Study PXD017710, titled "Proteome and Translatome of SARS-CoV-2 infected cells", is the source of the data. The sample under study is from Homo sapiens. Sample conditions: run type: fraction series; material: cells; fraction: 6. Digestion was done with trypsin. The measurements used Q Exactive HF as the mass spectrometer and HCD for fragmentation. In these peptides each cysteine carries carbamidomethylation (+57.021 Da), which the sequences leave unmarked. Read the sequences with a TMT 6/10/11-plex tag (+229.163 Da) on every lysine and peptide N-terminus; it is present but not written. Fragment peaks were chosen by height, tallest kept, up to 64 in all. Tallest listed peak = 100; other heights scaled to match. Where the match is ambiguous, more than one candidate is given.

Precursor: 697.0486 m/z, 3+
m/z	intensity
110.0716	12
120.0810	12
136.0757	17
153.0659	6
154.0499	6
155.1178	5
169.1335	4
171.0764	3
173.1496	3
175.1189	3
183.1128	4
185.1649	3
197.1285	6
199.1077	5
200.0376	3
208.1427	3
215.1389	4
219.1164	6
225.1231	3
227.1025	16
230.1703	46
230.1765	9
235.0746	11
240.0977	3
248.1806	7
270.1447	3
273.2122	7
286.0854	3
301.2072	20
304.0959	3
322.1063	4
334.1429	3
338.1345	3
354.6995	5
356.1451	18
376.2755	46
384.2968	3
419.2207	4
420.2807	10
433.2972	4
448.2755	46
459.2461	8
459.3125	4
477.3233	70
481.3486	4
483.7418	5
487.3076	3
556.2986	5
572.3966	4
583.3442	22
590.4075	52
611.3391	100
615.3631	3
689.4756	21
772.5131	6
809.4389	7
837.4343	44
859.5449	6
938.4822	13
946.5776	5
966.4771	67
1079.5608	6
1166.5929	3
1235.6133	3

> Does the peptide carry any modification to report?
Yes: oxidation on M10.

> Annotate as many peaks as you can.
mz,ion
376.2755,y1 +K
477.3233,y2 +T
590.4075,y3 +L
689.4756,y4 +V
301.2072,b1 +A
448.2755,b2 +F
611.3391,b3 +Y
837.4343,b5 +PE
966.4771,b6 +E
1079.5608,b7 +I
1166.5929,b8 +S
459.3125,y2-18
572.3966,y3-18
772.5131,y5-64
859.5449,y6-64
946.5776,y7-64
1235.6133,b9-18
273.2122,a1
420.2807,a2
583.3442,a3
809.4389,a5
938.4822,a6
197.1285,internal-LT-18
199.1077,internal-PE-28
215.1389,internal-LT
227.1025,internal-PE
235.0746,internal-SM[+15.9949]
304.0959,internal-SSM[+15.9949]-18
322.1063,internal-SSM[+15.9949]
334.1429,internal-SM[+15.9949]V
338.1345,internal-PEE-18
356.1451,internal-PEE
120.0810,imm F
136.0757,imm Y
230.1703,intact tag

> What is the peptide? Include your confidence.
- AFYPEEISSM[+15.9949]VLTK [high]

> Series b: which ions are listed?
b1, b2, b3, b5, b6, b7 and b8.

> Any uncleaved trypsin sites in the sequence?
It has none.

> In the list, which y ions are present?
y1, y2, y3 and y4.